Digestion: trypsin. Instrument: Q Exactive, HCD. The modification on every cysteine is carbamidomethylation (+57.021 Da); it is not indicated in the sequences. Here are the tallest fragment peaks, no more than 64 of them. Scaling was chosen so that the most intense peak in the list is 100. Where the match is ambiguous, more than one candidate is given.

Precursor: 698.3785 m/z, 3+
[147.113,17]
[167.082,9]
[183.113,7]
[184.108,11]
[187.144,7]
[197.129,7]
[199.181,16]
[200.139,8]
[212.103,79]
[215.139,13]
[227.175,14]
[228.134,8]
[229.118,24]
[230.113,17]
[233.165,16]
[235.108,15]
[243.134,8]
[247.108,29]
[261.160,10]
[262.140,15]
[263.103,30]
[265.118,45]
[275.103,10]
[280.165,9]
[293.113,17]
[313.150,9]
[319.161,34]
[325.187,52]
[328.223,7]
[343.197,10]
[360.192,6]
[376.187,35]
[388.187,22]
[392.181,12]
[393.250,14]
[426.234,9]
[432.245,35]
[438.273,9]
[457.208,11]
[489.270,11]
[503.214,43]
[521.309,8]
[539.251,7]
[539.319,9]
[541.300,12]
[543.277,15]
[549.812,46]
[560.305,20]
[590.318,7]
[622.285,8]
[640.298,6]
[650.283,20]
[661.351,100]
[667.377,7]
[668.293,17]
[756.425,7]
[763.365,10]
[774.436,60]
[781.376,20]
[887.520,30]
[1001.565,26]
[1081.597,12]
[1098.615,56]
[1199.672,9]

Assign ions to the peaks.
y1 at 147.113; int. PN-CO at 184.108; int. LT-CO at 187.144; int. LT-H2O at 197.129; int. IL-CO at 199.181; int. NL-CO at 200.139; int. PN at 212.103; int. LT at 215.139; int. IL at 227.175; int. NL at 228.134; int. LD at 229.118; int. TQ at 230.113; int. FI-CO at 233.165; int. DF-CO at 235.108; int. FI at 261.160; y2 at 262.140; int. DF at 263.103; a2 at 265.118; b2-H2O at 275.103; b2 at 293.113; int. TPN at 313.150; y3 at 319.161; int. PNL at 325.187; int. ILT at 328.223; int. LTQ at 343.197; int. LDF at 376.187; b3-H2O at 388.187; int. YLD at 392.181; int. LTPN at 426.234; y4 at 432.245; int. PNLL at 438.273; int. LDFI at 489.270; b4-H2O at 503.214; int. YLDF at 539.251; int. PNLLT at 539.319; y10-NH3²⁺ at 541.300; y5-NH3 at 543.277; y10²⁺ at 549.812; y5 at 560.305; a5 at 640.298; b5-H2O at 650.283; y6 at 661.351; int. PNLLTQ at 667.377; b5 at 668.293; y7-H2O at 756.425; b6-H2O at 763.365; y7 at 774.436; b6 at 781.376; y8 at 887.520; y9 at 1001.565; y10-NH3 at 1081.597; y10 at 1098.615; y11 at 1199.672

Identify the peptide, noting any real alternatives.
- EYLDFILTPNLLTQLGDK | 99%

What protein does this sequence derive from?
N-acylneuraminate cytidylyltransferase (neuA, B6EHC0), residues 284 to 301.

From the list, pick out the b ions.
b2, b5 and b6.

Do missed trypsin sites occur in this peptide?
There are none.

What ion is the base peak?
For m/z 661.351, the assignment is y6: the last 6 residues (TQLGDK), charge 1+.